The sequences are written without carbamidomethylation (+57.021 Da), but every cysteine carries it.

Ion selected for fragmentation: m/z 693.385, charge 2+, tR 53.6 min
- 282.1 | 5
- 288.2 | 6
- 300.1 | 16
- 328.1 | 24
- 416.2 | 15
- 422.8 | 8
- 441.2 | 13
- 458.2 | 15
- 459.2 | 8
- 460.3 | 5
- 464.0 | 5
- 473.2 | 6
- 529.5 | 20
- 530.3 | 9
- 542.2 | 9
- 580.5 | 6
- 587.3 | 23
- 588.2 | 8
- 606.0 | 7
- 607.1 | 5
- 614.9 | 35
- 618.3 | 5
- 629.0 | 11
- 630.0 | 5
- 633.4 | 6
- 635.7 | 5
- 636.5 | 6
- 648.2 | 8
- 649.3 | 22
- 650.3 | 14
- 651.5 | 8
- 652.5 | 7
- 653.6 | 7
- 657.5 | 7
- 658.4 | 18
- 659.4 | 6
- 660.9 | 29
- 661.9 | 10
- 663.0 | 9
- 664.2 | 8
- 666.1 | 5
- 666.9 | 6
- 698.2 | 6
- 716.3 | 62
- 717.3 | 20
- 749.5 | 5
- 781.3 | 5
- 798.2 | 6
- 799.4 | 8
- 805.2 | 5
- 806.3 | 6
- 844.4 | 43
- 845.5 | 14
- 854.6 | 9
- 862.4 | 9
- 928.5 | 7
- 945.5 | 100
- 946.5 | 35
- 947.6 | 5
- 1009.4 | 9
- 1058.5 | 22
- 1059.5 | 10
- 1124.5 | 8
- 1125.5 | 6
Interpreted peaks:
* 288.2 = y2
* 300.1 = a3
* 328.1 = b3
* 422.8 = y7++
* 441.2 = b4
* 458.2 = y4
* 473.2 = y8++
* 542.2 = b5
* 587.3 = y5
* 588.2 = y5 isotope
* 614.9 = y11++
* 716.3 = y6
* 717.3 = y6 isotope
* 781.3 = b7-H2O
* 799.4 = b7
* 844.4 = y7
* 845.5 = y7 isotope
* 945.5 = y8
* 946.5 = y8 isotope
* 1058.5 = y9
* 1059.5 = y9 isotope
Shortlist: {"(fo)-EGLITKEEAVLR": "fairly high"}
PTMs: formylation on the N-terminus; Calculated mass: 1384.7562 Da; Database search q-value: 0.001; Protein: pyruvate, phosphate dikinase (TCDM_00696, V5BBD4); Neutral mass: 1384.755 Da

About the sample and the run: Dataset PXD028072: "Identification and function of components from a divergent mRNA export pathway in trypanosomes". Sampled organism(s): Trypanosoma cruzi Dm28c. The study looks for protein interactors of the mRNA export factors TcSub2 and TceIF4AIII in Trypanosoma cruzi, to find new parts of the trypanosome mRNA maturation and export machinery. Each bait purification is paired with a wild-type control purification. Cleaved with trypsin. Mass spectrometer used: LTQ Orbitrap XL ETD. Fragments were measured at unit resolution, so match them within 0.5 m/z.